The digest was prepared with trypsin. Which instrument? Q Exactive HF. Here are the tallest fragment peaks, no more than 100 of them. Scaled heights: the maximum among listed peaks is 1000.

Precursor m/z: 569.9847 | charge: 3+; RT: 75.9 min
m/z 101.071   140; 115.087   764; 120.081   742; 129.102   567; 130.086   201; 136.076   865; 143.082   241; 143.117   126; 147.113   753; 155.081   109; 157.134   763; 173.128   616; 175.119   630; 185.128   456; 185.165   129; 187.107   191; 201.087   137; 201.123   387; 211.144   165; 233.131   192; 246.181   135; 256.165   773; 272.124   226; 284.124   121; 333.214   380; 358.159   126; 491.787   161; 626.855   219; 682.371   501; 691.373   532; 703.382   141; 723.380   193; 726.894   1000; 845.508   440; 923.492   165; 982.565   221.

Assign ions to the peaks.
147.113: y1; 246.181: y2; 333.214: y3; 845.508: y8; 982.565: y9; 491.787: y9²⁺; 626.855: y12²⁺; 691.373: y13²⁺; 726.894: y14²⁺; 143.082: b2; 256.165: b3; 129.102: y1-H2O; 130.086: y1-NH3; 682.371: y13-H2O²⁺; 723.380: b15-NH3²⁺; 115.087: a2; 157.134: internal-AL-CO; 173.128: internal-LS-CO; 185.128: internal-AL; 187.107: internal-SV; 201.087: internal-AE; 201.123: internal-LS; 272.124: internal-AEA; 101.071: imm. Q

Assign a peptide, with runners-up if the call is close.
AALAEAAQHTQAVLSVK (99%)

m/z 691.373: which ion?
m/z 691.373 represents y13²⁺, namely the last 13 residues (EAAQHTQAVLSVK), charge 2+.

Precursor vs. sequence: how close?
Using the theoretical m/z of 569.9845, one obtains an error of +0.4 ppm.

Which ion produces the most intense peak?
The ion y14²⁺ gives the peak at m/z 726.894; it corresponds to the last 14 residues (AEAAQHTQAVLSVK), charge 2+.